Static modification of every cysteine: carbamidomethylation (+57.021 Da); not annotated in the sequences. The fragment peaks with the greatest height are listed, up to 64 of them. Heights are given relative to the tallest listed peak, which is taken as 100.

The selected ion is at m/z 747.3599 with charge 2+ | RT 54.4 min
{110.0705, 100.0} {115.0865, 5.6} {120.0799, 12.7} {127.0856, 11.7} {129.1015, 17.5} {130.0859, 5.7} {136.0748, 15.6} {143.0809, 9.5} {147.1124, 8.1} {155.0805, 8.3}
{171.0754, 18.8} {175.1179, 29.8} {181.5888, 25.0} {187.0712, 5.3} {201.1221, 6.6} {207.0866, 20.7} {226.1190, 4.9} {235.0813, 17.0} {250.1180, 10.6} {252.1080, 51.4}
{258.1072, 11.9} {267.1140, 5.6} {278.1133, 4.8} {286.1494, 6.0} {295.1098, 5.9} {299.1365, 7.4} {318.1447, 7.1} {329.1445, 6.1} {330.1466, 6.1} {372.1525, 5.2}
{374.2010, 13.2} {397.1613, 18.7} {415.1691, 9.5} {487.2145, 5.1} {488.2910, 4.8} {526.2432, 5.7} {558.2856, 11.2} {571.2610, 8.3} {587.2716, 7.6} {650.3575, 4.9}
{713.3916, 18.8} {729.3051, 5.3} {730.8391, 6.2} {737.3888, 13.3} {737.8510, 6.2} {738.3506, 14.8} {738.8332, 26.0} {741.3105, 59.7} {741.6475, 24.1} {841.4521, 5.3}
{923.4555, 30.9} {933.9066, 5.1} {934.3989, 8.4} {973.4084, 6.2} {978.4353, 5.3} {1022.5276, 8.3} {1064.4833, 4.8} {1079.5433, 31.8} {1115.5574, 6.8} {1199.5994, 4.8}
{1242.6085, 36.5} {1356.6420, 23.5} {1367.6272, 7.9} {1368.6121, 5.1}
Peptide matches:
1) HNYGVGESFTVQR | 99%
Share of listed intensity explained: 56%
Backbone bonds with an ion: 8 of 12
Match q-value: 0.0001
Annotated peaks: 110.07 (imm. H) | 120.08 (imm. F) | 136.07 (imm. Y) | 175.12 (y1) | 187.07 (GE internal) | 201.12 (TV internal) | 235.08 (b2-NH3) | 250.12 (NY-CO internal) | 252.11 (b2) | 278.11 (NY internal) | 286.15 (y2-NH3) | 397.16 (b3-H2O) | 415.17 (b3) | 487.21 (b9-H2O++) | 571.26 (b5) | 587.27 (b11-H2O++) | 650.36 (y5) | 737.39 (y6) | 738.35 (precursor-H2O++) | 738.83 (precursor-NH3++) | 923.46 (y8) | 973.41 (b9-H2O) | 1022.53 (y9) | 1079.54 (y10) | 1242.61 (y11) | 1356.64 (y12)

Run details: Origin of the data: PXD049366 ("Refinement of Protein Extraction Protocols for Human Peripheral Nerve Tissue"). Species of origin: Homo sapiens. Sample conditions: material: sural nerve tissue, fresh frozen; extract: RIPA buffer then 8 M urea, Bullet Blender; dose: 4700 µg tissue. The protease used was trypsin. Measured on Orbitrap Eclipse (HCD).